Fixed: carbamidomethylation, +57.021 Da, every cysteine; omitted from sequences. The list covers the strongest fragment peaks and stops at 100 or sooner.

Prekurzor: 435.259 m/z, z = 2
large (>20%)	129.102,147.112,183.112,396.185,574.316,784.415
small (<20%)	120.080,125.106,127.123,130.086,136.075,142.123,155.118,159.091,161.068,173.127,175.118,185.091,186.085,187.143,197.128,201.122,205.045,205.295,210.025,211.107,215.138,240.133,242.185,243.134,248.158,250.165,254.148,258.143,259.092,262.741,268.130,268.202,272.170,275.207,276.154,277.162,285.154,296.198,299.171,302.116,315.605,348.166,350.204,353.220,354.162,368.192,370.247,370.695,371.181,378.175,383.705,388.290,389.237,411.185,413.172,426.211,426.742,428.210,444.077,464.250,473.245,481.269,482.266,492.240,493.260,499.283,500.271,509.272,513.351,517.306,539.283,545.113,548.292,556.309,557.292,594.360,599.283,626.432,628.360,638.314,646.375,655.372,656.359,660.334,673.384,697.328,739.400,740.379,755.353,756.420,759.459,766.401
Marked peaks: y1-H2O = 129.10; y1-NH3 = 130.09; y1 = 147.11; b2 = 197.13; int. T(-18.01)VG = 240.13; y2-H2O = 258.14; a3 = 268.20; y2 = 276.15; int. VGQ = 285.15; b3 = 296.20; int. GQL = 299.17; b4 = 353.22; int. T(-18.01)VGQ = 368.19; y3 = 389.24; precursor-NH3++ = 426.74; int. GQLE = 428.21; b5-NH3 = 464.25; b5 = 481.27; y4-H2O = 499.28; y4-NH3 = 500.27; y4 = 517.31; y5-H2O = 556.31; y5-NH3 = 557.29; y5 = 574.32; b6 = 594.36; y6-H2O = 655.37; y6-NH3 = 656.36; y6 = 673.38; y7-NH3 = 739.40; y7 = 756.42
Best candidate: LT(-18.01)VGQLEK, 90%
Modifications: dehydration on T2
Intensity explained: 40%
Cleavages seen: 7 of 7

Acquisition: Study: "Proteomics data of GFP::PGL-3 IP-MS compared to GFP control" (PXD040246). Organism of origin: Caenorhabditis elegans. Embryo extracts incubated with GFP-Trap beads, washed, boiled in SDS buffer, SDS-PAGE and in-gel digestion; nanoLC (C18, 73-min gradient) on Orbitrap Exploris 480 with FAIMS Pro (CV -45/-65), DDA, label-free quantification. Sample conditions: material: embryos; treatment: heat stress (26 °C); extract: GFP-Trap immunoprecipitation. Proteins were cut into peptides with trypsin. Spectra were recorded on Orbitrap Exploris 480 using HCD fragmentation.